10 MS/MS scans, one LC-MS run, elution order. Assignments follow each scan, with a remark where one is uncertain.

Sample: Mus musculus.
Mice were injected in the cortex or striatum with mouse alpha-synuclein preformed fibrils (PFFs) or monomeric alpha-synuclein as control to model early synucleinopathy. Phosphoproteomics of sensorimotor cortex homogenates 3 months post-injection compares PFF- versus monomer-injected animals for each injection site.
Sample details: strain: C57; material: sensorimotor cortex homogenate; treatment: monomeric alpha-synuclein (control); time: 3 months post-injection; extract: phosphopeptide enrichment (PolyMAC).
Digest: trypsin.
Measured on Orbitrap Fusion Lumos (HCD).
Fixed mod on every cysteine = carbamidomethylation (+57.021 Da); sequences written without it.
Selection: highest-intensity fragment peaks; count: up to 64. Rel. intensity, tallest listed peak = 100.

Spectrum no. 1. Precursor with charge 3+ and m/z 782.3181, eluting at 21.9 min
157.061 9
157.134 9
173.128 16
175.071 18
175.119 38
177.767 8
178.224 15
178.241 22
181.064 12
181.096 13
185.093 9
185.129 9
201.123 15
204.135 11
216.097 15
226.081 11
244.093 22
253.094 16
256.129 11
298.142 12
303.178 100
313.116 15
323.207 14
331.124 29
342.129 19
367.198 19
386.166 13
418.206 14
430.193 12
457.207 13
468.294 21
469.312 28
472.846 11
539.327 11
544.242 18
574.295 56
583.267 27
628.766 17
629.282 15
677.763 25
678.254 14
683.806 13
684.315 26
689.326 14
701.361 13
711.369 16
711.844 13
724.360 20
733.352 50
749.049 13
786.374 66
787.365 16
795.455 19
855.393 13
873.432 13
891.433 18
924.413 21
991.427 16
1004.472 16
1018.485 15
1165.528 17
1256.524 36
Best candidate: SSSSVSPSSNAPGSCS(ph)PDGVDQR
Assignment confidence: high
Competing matches: n/a
Modified residues: phosphorylation on S16
Elemental formula: C87H142N29O43PS
Observed mass: 2343.932 Da
Peak labels: 175.119 y1, 303.178 y2, 418.206 y3, 574.295 y5, 689.326 y6, 786.374 y7, 677.763 y12^2+, 175.071 b2, 991.427 b11, 855.393 y8-H3PO4, 1256.524 y12-H3PO4, 628.766 y12-H3PO4^2+, 157.061 b2-H2O, 244.093 b3-H2O, 331.124 b4-H2O, 430.193 b5-H2O, 386.166 int. PSSN, 457.207 int. PSSNA

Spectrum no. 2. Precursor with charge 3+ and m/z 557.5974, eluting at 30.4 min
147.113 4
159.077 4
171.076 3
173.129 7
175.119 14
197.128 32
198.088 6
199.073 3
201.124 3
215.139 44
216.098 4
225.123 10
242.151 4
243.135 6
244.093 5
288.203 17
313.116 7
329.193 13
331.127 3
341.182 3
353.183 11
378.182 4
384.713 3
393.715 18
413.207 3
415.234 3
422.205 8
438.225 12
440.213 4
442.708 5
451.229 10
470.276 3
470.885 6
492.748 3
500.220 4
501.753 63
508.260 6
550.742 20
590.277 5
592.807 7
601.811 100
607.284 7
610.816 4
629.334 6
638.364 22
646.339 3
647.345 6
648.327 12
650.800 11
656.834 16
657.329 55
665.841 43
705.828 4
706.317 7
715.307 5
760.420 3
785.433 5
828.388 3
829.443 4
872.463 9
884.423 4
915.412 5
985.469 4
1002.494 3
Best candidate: EIQSITDES(ph)RGSIR
Assignment confidence: moderate
Competing matches: EIQSITDESRGS(ph)IR (very low)
Observed mass: 1669.770 Da
Peak labels under the best match: 175.119 y1, 288.203 y2, 378.182 y6^2+, 442.708 y7^2+, 500.220 y8^2+, 550.742 y9^2+, 607.284 y10^2+, 650.800 y11^2+, 243.135 b2, 415.234 y4-NH3, 329.193 y6-H3PO4^2+, 393.715 y7-H3PO4^2+, 451.229 y8-H3PO4^2+, 1002.494 y9-H3PO4, 501.753 y9-H3PO4^2+, 601.811 y11-H3PO4^2+, 665.841 y12-H3PO4^2+, 705.828 y12-H2O^2+, 706.317 y12-NH3^2+, 225.123 b2-H2O, 353.183 b3-H2O, 440.213 b4-H2O, 215.139 a2, 173.129 int. SI-CO, 198.088 int. QS-H2O, 201.124 int. SI, 216.098 int. QS, 242.151 int. IQ
Another precursor seems to contribute: DQSFPTPAPR [z=2] - 244.093 b2, 331.127 b3, 638.364 y6, 785.433 y7, 872.463 y8

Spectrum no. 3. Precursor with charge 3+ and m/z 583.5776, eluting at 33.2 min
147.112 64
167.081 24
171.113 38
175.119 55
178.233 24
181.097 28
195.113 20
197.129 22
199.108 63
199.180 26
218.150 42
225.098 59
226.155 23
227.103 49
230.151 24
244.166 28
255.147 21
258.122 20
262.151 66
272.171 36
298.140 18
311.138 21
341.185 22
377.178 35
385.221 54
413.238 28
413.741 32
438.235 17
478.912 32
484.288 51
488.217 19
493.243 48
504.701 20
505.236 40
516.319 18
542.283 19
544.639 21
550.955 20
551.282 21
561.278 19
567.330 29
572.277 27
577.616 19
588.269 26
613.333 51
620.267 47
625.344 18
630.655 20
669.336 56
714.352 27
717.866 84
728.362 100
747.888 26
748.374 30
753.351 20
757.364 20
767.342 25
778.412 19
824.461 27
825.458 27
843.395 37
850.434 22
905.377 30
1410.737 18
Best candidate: RLDVEDS(ph)SFDQDSR
Assignment confidence: low
Competing matches: RLDVEDSS(ph)FDQDSR (low)
Observed mass: 1747.711 Da
Peak labels under the best match: 175.119 y1, 262.151 y2, 377.178 y3, 505.236 y4, 620.267 y5, 767.342 y6, 385.221 b3, 484.288 b4, 613.333 b5, 728.362 b6, 488.217 y4-NH3

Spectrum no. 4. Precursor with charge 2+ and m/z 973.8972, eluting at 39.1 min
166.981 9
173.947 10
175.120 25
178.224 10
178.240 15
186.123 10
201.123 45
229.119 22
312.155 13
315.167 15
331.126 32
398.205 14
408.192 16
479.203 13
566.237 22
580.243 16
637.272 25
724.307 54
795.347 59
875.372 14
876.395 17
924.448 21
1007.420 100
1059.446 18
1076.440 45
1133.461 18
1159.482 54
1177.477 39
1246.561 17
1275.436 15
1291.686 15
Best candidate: DLTGGDLTS(ph)PDASASSCGR
Assignment confidence: very high
Competing matches: n/a
Modified residues: phosphorylation on S9
Elemental formula: C72H120N23O36PS
Observed mass: 1945.780 Da
Peak labels: 175.120 y1, 479.203 y4, 566.237 y5, 637.272 y6, 724.307 y7, 795.347 y8, 1007.420 y10, 229.119 b2, 1076.440 y11-H3PO4, 312.155 b3-H2O, 201.123 a2, 331.126 int. TGGD

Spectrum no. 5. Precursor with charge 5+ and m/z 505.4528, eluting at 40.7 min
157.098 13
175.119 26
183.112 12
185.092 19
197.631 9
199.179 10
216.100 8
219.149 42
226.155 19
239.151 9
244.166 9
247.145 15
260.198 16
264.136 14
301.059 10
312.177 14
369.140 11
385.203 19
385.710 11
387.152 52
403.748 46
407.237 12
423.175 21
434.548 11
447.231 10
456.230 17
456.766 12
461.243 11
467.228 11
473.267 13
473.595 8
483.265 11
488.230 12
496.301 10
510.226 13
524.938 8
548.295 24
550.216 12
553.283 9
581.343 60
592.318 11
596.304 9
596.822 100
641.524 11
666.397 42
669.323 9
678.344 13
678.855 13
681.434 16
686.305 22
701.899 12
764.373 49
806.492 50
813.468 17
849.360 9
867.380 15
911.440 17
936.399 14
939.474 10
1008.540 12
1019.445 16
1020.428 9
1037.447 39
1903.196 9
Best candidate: VRS(ph)PPSYSTLYPSSDPKPSHLK
Assignment confidence: high
Competing matches: n/a
Modified residues: phosphorylation on S3
Elemental formula: C110H172N29O37P
Observed mass: 2522.228 Da
Peak labels: 260.198 y2, 581.343 y5, 806.492 y7, 403.748 y7^2+, 548.295 y10^2+, 596.822 y11^2+, 423.175 b3, 867.380 b7, 239.151 b2-NH3, 686.305 b6-H2O, 385.203 b7-H3PO4^2+, 936.399 b8-H2O, 1037.447 b9-H2O, 387.152 int. PSSD, 461.243 int. LYPS

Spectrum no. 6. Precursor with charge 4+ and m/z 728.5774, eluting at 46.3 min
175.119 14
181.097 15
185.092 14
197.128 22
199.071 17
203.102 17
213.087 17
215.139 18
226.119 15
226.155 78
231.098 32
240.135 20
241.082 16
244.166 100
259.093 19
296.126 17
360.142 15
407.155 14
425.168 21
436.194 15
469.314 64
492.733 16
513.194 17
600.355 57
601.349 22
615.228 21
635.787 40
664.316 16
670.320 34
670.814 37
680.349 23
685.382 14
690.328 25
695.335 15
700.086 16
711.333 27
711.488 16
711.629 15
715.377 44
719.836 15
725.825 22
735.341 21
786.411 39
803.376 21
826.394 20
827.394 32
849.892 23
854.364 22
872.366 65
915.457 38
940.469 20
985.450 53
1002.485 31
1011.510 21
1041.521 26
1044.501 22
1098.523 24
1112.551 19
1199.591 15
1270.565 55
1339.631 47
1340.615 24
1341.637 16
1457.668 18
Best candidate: QADSETKEIITEEPS(ph)EEEADMPKPK
Assignment confidence: high
Competing matches: n/a
Modified residues: phosphorylation on S15
Elemental formula: C118H192N29O52PS
Observed mass: 2910.280 Da
Peak labels: 244.166 y2, 469.314 y4, 600.355 y5, 715.377 y6, 786.411 y7, 915.457 y8, 1044.501 y9, 1002.485 b9, 226.155 y2-H2O, 1339.631 y12-H3PO4, 670.320 y12-H3PO4^2+, 849.892 y15-H3PO4^2+, 513.194 b5-H2O, 615.228 b6-NH3, 872.366 b8-NH3, 436.194 b8-H2O^2+, 985.450 b9-NH3, 492.733 b9-H2O^2+, 1098.523 b10-NH3, 1199.591 b11-NH3, 664.316 b12-H2O^2+, 1457.668 b13-NH3, 197.128 int. IT-H2O, 203.102 int. ET-CO, 213.087 int. ET-H2O, 215.139 int. IT, 231.098 int. ET, 241.082 int. EE-H2O, 259.093 int. EE, 360.142 int. TEE

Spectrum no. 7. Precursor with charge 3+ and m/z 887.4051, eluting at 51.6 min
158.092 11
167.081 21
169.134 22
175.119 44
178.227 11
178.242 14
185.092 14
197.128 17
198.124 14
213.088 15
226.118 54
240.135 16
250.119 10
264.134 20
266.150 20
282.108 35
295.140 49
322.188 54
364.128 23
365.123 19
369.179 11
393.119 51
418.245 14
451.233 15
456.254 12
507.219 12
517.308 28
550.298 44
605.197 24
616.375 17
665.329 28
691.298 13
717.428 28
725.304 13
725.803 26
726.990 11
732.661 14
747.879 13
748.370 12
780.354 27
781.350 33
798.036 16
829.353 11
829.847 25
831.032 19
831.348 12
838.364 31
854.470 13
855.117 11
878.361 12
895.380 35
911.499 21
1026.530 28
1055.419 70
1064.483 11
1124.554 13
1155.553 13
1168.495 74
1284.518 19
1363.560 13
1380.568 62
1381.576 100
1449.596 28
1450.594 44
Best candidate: AVPVS(ph)PSAVEEDEDEDGHTVVATAR
Assignment confidence: moderate
Competing matches: AVPVSPS(ph)AVEEDEDEDGHTVVATAR (very low)
Observed mass: 2659.193 Da
Peak labels under the best match: 175.119 y1, 418.245 y4, 517.308 y5, 616.375 y6, 717.428 y7, 854.470 y8, 911.499 y9, 456.254 y9^2+, 1026.530 y10, 1155.553 y11, 158.092 y1-NH3, 878.361 y16-NH3^2+

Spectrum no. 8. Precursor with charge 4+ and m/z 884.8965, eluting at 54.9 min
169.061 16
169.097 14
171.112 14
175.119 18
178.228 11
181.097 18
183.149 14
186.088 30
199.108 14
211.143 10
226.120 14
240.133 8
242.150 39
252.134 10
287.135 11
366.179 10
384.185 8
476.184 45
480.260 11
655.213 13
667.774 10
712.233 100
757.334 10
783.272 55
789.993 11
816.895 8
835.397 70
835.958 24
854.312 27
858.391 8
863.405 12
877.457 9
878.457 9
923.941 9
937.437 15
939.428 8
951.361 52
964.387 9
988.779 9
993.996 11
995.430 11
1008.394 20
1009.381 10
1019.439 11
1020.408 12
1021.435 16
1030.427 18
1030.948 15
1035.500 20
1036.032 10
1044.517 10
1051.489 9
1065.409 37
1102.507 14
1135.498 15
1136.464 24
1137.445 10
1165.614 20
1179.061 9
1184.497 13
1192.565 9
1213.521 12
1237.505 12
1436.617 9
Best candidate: LQLGTS(ph)QEGQGQTGSHGELLTPTAGGPAAGCCCR
Assignment confidence: very low
Competing matches: LQLGT(ph)SQEGQGQTGSHGELLTPTAGGPAAGCCCR (very low); LQLGTSQEGQGQTGS(ph)HGELLTPTAGGPAAGCCCR (very low); LQLGTSQEGQGQT(ph)GSHGELLTPTAGGPAAGCCCR (very low)
Observed mass: 3535.557 Da
Peak labels under the best match: 175.119 y1, 655.213 y4, 712.233 y5, 783.272 y6, 854.312 y7, 951.361 y8, 476.184 y8^2+, 1008.394 y9, 1065.409 y10, 1237.505 y12, 667.774 y13^2+, 242.150 b2, 1051.489 b20^2+, 186.088 int. AGG, 226.120 int. GPA, 240.133 int. PAA, 287.135 int. GQT

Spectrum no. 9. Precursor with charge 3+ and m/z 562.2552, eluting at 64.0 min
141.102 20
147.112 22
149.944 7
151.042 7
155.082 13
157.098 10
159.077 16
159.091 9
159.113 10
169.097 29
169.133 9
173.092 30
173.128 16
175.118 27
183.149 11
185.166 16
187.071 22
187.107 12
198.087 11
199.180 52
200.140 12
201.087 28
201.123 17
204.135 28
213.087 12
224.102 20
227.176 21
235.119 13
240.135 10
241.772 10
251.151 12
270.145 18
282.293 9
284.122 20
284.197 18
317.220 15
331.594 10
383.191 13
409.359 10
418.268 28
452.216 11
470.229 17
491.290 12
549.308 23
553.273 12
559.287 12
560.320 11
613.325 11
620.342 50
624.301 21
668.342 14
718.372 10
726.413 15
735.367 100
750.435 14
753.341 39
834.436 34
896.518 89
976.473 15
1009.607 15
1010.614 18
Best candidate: AETVS(ph)PGEVDAMTLGK
Assignment confidence: moderate
Competing matches: AET(ph)VSPGEVDAMTLGK (very low)
Observed mass: 1683.744 Da
Peak labels under the best match: 147.112 y1, 204.135 y2, 317.220 y3, 159.113 y3^2+, 418.268 y4, 549.308 y5, 620.342 y6, 735.367 y7, 834.436 y8, 559.287 y11^2+, 201.087 b2, 187.107 y2-NH3, 201.123 y4-NH3^2+, 284.122 b3-H2O, 383.191 b4-H2O, 470.229 b5-H3PO4, 624.301 b7-H3PO4, 753.341 b8-H3PO4, 173.092 a2, 155.082 int. PG, 159.077 int. GE-CO, 187.071 int. GE

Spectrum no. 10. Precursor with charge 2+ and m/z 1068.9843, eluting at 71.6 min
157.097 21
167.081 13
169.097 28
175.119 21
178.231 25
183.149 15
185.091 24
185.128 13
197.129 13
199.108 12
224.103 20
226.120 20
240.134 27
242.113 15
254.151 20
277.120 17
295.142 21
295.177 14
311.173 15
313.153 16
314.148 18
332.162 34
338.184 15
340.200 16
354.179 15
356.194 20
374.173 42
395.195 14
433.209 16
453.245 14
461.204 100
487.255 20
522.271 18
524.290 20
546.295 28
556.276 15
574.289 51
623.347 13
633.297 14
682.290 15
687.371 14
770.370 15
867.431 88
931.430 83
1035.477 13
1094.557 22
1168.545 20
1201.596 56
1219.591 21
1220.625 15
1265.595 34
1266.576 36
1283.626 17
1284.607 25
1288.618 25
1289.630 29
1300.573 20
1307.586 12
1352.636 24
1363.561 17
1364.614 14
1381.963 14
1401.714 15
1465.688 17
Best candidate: SPFEIISPPAS(ph)PPEM(ox)TGQR
Assignment confidence: high
Competing matches: n/a
Modified residues: phosphorylation on S11 and oxidation on M15
Elemental formula: C90H142N23O33PS
Observed mass: 2135.954 Da
Peak labels: 175.119 y1, 931.430 y8, 1363.561 y12, 682.290 y12^2+, 185.091 b2, 332.162 b3, 461.204 b4, 574.289 b5, 687.371 b6, 867.431 y8-CH4SO, 1168.545 y11-H3PO4, 1265.595 y12-H3PO4, 633.297 y12-H3PO4^2+, 1352.636 y13-H3PO4, 167.081 b2-H2O, 314.148 b3-H2O, 556.276 b5-H2O, 157.097 a2, 433.209 a4, 546.295 a5, 374.173 int. PFE, 487.255 int. PFEI